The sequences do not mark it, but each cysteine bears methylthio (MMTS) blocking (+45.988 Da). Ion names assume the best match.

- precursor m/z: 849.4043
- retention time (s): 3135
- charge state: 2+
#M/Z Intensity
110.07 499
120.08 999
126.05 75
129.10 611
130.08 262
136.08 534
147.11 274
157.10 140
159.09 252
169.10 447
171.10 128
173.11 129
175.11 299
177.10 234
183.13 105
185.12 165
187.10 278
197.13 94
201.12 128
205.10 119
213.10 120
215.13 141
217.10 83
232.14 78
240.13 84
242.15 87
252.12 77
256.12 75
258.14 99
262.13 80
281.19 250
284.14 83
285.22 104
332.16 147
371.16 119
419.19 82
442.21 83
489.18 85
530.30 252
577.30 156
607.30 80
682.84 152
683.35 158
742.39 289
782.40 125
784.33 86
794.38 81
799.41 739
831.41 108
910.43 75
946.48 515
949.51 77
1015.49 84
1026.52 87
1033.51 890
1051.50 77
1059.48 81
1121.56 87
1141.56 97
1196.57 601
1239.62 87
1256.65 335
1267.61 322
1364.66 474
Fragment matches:
imm F 120.08
imm Y 136.08
int PA 169.10
int GF-CO 177.10
int GF 205.10
y2 232.14
int PAY 332.16
int PAYS 419.19
y5 530.30
y13²⁺ 682.84
y7 742.39
y8 799.41
y9 946.48
y10-H2O 1015.49
y10 1033.51
y11 1196.57
y12 1267.61
y13 1364.66
Possible identities:
1. EGFPAYSFGPDANIGR	0.99
Modified residues: none; Theoretical neutral mass: 1696.7845 Da; Precursor mass error: +5.6 ppm; Backbone bonds with an ion: 9 of 15; Source protein: Collagen alpha-1(XV) chain-like isoform X1 (COL15A1, A0AAD8GG56); Residues: 127-142; Precursor neutral mass: 1696.794 Da

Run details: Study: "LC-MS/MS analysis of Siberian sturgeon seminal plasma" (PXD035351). The sample is from Acipenser baerii. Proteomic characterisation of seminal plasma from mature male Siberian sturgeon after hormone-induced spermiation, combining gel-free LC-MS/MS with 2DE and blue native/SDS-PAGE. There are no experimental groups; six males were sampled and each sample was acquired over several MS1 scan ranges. Sample conditions: material: seminal plasma; treatment: LH-RH injection. Proteins were digested with trypsin. Instrument: Orbitrap Exploris 480.